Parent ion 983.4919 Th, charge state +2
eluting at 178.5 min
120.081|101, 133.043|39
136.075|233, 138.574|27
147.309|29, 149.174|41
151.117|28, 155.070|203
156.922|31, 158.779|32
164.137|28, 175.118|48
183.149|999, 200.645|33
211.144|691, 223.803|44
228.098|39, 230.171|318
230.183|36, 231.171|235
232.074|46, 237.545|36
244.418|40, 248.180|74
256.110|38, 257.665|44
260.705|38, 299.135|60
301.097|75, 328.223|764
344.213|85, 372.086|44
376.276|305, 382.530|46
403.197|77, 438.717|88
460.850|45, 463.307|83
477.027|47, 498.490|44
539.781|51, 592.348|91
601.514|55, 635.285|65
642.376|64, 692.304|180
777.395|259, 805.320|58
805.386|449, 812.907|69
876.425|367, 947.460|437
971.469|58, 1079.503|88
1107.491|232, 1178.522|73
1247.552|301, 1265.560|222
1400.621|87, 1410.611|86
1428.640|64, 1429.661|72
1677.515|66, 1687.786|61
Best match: [TMT6plex]-NMC[Carbamidomethyl]GLAAC[Carbamidomethyl]ASYPIPLV (0.99)
Molecular formula: C83[13C]4H141N20[15N]O24S3
Calculated monoisotopic mass: 1964.9725 Da
Error: -1.7 ppm
Intensity explained: 71%
Cleavages seen: 12 of 15
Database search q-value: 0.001
From protein: Pro-cathepsin H (CTSH, P09668)
Protein positions: 320-335
Protein's organism: Homo sapiens
Measured neutral mass: 1964.969 Da
Residues the ladder does not order: M2-C3, P12-I13, L15-V16
Fragment ions: C(cam) immonium = 133.043, Y immonium = 136.075, internal PI-CO = 183.149, internal PI = 211.144, whole tag = 230.171, y(2) = 231.171, internal AC[Carbamidomethyl] = 232.074, y(3) = 328.223, b(1) = 344.213, b(3) = 635.285, b(4) = 692.304, a(5) = 777.395, b(5) = 805.386, b(6) = 876.425, b(7) = 947.460, a(8) = 1079.503, b(8) = 1107.491, b(9) = 1178.522, b(10)-H2O = 1247.552, b(10) = 1265.560, a(11) = 1400.621, b(11)-H2O = 1410.611, b(11) = 1428.640

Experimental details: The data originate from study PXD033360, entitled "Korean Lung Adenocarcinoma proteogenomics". Sample organism: Homo sapiens. Sample details: material: lung tissue; clinical group: never-smoker lung adenocarcinoma without EGFR or ALK alteration; extract: tryptic peptides, high-pH reversed-phase fraction, global proteome; fraction: 13. Protease used: trypsin. Data were collected with HCD fragmentation on Q Exactive.